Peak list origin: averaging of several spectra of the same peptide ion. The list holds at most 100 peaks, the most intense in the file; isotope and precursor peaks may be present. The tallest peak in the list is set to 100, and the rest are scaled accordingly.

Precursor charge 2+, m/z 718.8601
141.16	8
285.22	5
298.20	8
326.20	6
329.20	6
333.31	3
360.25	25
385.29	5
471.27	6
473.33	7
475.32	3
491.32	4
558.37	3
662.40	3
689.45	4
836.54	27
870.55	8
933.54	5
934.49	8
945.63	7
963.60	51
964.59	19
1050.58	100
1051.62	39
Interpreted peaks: y3 +GQR (360.25), y8 (963.60), y9 +S (1050.58), b7 (689.45), y2-H2O (285.22), y8-H2O (945.63), y8-H2O(2+) (473.33), b2-H2O (141.16), y8 iso1 (964.59), y9 iso1 (1051.62)
Candidates, best first: {"ASDLSQSIQFGQR": "good"}
Chemical formula: C60H97N19O22 | Matched intensity: 74% | Cleavages seen: 4 of 12 | Residues the ladder does not order: A1-L4, Q6-S7, I8-F10, G11-R13

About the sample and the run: Sample from Zea mays. Fragmentation by HCD. Expect fragment mass errors of up to 0.5 m/z.